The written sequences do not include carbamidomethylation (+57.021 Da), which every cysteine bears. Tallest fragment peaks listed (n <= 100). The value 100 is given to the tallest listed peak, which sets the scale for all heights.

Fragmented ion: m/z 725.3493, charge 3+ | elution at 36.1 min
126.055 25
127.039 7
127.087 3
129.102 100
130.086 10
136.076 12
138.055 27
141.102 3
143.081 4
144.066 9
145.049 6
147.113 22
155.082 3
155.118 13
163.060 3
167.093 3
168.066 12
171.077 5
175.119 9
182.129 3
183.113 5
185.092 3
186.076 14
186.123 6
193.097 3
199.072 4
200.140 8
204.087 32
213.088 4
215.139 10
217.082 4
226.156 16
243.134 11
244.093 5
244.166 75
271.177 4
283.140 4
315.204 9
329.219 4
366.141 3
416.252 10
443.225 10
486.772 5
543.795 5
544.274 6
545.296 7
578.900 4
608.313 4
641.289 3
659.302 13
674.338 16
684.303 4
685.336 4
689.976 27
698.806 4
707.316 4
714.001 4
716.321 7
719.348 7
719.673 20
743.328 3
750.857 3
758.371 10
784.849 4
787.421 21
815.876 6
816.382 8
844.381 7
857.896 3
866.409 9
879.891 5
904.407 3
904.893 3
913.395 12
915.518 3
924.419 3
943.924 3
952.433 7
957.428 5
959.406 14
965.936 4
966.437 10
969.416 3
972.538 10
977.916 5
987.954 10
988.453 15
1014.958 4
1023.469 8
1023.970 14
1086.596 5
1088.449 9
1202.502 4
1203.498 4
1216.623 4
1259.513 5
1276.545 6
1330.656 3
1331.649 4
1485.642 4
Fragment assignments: y1 at 147.113, y2 at 244.166, y3 at 315.204, y4 at 416.252, y5 at 545.296, y6 at 674.338, y7 at 787.421, y8 at 915.518, y9 at 972.538, y9++ at 486.772, y10++ at 543.795, y11++ at 608.313, y12 at 1330.656, y14++ at 758.371, y15++ at 815.876, y16++ at 866.409, y18++ at 952.433, y19++ at 987.954, y20++ at 1023.469, b2 at 200.140, b3 at 271.177, b5 at 443.225, b6 at 544.274, b7 at 659.302, b8 at 716.321, b9 at 844.381, b10 at 959.406, b11 at 1088.449, b12 at 1202.502, b13 at 1259.513, b15++ at 750.857, b17++ at 879.891, b19++ at 965.936, y1-H2O at 129.102, y1-NH3 at 130.086, y2-H2O at 226.156, y16-NH3++ at 857.896, y18-NH3++ at 943.924, y20-NH3++ at 1014.958, b2-H2O at 182.129, b2-NH3 at 183.113, b3-H2O++ at 127.087, b7-H2O at 641.289, b19-NH3++ at 957.428, a9 at 816.382, precursor-H2O+++ at 719.348, precursor-NH3+++ at 719.673, int AA at 143.081, int GK at 186.123, int DT-H2O at 199.072, int IE-CO at 215.139, int DT at 217.082, int IE at 243.134, int QD at 244.093, y19++ 13C at 988.453, y20++ 13C at 1023.970, b12 13C at 1203.498, y12 13C at 1331.649
Ranked matches:
1) KAAGDTN(+0.98)GQDENGKIEETAPK	99%
Molecular formula: C88H144N26O38; Precursor mass error: +5.8 ppm; Cleavages seen: 19 of 20; Taxon: Bombyx mori

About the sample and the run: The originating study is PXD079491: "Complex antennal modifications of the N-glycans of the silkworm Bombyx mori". This sample is of Bombyx mori origin. Recorded for this sample: extract: HILIC glycopeptide enrichment, trypsin in-solution digest. For digestion, trypsin was used. MS instrument: Q Exactive HF | fragmentation: HCD.